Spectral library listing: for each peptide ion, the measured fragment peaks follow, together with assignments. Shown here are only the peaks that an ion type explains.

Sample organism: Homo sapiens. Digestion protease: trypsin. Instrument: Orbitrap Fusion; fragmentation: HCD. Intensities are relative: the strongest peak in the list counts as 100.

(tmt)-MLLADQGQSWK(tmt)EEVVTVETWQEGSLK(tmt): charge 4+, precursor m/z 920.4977
MZ: 1306.681, int: 10, assignment: y9
MZ: 1302.192, int: 20, assignment: b19²⁺
MZ: 1293.190, int: 26, assignment: b19-H2O²⁺
MZ: 1251.670, int: 36, assignment: b18²⁺
MZ: 1187.148, int: 13, assignment: b17²⁺
MZ: 1178.643, int: 31, assignment: b17-NH3²⁺
MZ: 1177.640, int: 15, assignment: y8
MZ: 1173.619, int: 10, assignment: b9
MZ: 1137.615, int: 33, assignment: b16²⁺
MZ: 1128.608, int: 39, assignment: b16-H2O²⁺
MZ: 1087.090, int: 66, assignment: b15²⁺
MZ: 1086.585, int: 16, assignment: b8
MZ: 1076.595, int: 17, assignment: y7
MZ: 1037.556, int: 62, assignment: b14²⁺
MZ: 988.022, int: 46, assignment: b13²⁺
MZ: 958.524, int: 11, assignment: b7
MZ: 923.501, int: 13, assignment: b12²⁺
MZ: 901.501, int: 15, assignment: b6
MZ: 890.517, int: 50, assignment: y6
MZ: 873.491, int: 24, assignment: y6-NH3
MZ: 872.506, int: 9, assignment: y6-H2O
MZ: 858.980, int: 18, assignment: b11²⁺
MZ: 773.443, int: 31, assignment: b5
MZ: 762.456, int: 86, assignment: y5
MZ: 744.446, int: 12, assignment: y5-H2O
MZ: 658.416, int: 17, assignment: b4
MZ: 633.414, int: 100, assignment: y4
MZ: 587.378, int: 18, assignment: b3
MZ: 576.392, int: 27, assignment: y3
MZ: 489.360, int: 34, assignment: y2
MZ: 474.294, int: 10, assignment: b2
MZ: 436.756, int: 10, assignment: y6-H2O²⁺
MZ: 376.275, int: 71, assignment: y1
MZ: 315.146, int: 9, assignment: internal-WQ
MZ: 230.170, int: 16, assignment: cleaved tag
MZ: 201.123, int: 9, assignment: internal-VT
MZ: 159.092, int: 59, assignment: immonium W
Match probability: 99%

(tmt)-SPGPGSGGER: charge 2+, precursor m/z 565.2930
MZ: 813.384, int: 100, assignment: y9
MZ: 769.401, int: 9, assignment: b7
MZ: 712.383, int: 10, assignment: b6
MZ: 659.314, int: 10, assignment: y7
MZ: 556.287, int: 48, assignment: precursor-H2O²⁺
MZ: 471.275, int: 13, assignment: b3
MZ: 407.196, int: 11, assignment: y9²⁺
MZ: 317.202, int: 75, assignment: b1
MZ: 289.207, int: 16, assignment: a1
MZ: 230.170, int: 65, assignment: cleaved tag
MZ: 175.118, int: 44, assignment: y1
MZ: 158.092, int: 8, assignment: y1-NH3
Match probability: 98%

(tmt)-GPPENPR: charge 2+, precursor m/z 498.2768
MZ: 724.382, int: 100, assignment: b5
MZ: 709.363, int: 50, assignment: y6
MZ: 696.388, int: 18, assignment: a5
MZ: 612.313, int: 20, assignment: y5
MZ: 610.340, int: 81, assignment: b4
MZ: 582.345, int: 27, assignment: a4
MZ: 386.214, int: 40, assignment: y3
MZ: 384.245, int: 18, assignment: b2
MZ: 369.188, int: 16, assignment: y3-NH3
MZ: 287.191, int: 42, assignment: b1
MZ: 272.172, int: 32, assignment: y2
MZ: 259.197, int: 11, assignment: a1
MZ: 255.145, int: 60, assignment: y2-NH3
MZ: 230.170, int: 72, assignment: cleaved tag
MZ: 175.119, int: 85, assignment: y1
MZ: 158.092, int: 20, assignment: y1-NH3
MZ: 112.087, int: 12, assignment: immonium R-NH3
Match probability: 99%

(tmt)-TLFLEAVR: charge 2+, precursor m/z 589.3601
MZ: 1003.596, int: 32, assignment: b7
MZ: 904.534, int: 89, assignment: b6
MZ: 847.504, int: 47, assignment: y7
MZ: 833.498, int: 100, assignment: b5
MZ: 805.506, int: 10, assignment: a5
MZ: 734.418, int: 34, assignment: y6
MZ: 704.455, int: 48, assignment: b4
MZ: 591.370, int: 56, assignment: b3
MZ: 587.354, int: 11, assignment: y5
MZ: 580.856, int: 28, assignment: precursor-H2O²⁺ M+1
MZ: 580.355, int: 22, assignment: precursor-H2O²⁺
MZ: 444.301, int: 23, assignment: b2
MZ: 359.203, int: 36, assignment: y6-NH3²⁺
MZ: 345.224, int: 54, assignment: y3
MZ: 331.218, int: 23, assignment: b1
MZ: 328.197, int: 10, assignment: y3-NH3
MZ: 257.160, int: 14, assignment: y2-NH3
MZ: 230.170, int: 59, assignment: cleaved tag
MZ: 175.119, int: 96, assignment: y1
MZ: 158.092, int: 15, assignment: y1-NH3
MZ: 120.081, int: 35, assignment: immonium F
Match probability: 99%

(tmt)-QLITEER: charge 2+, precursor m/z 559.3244
MZ: 943.533, int: 23, assignment: b6
MZ: 814.488, int: 62, assignment: b5
MZ: 796.477, int: 10, assignment: b5-H2O
MZ: 786.493, int: 11, assignment: a5
MZ: 760.417, int: 25, assignment: y6
MZ: 685.445, int: 28, assignment: b4
MZ: 667.435, int: 8, assignment: b4-H2O
MZ: 647.337, int: 13, assignment: y5
MZ: 584.397, int: 41, assignment: b3
MZ: 556.404, int: 4, assignment: a3
MZ: 550.813, int: 14, assignment: precursor-NH3²⁺
MZ: 550.320, int: 10, assignment: precursor-H2O²⁺
MZ: 534.253, int: 9, assignment: y4
MZ: 517.226, int: 6, assignment: y4-NH3
MZ: 471.313, int: 38, assignment: b2
MZ: 443.318, int: 5, assignment: a2
MZ: 358.229, int: 37, assignment: b1
MZ: 330.234, int: 12, assignment: a1
MZ: 304.161, int: 100, assignment: y2
MZ: 287.135, int: 11, assignment: y2-NH3
MZ: 231.097, int: 4, assignment: internal-TE
MZ: 230.170, int: 32, assignment: cleaved tag
MZ: 175.119, int: 65, assignment: y1
MZ: 158.092, int: 10, assignment: y1-NH3
MZ: 112.087, int: 5, assignment: immonium R-NH3
MZ: 102.055, int: 6, assignment: immonium E
Match probability: 99%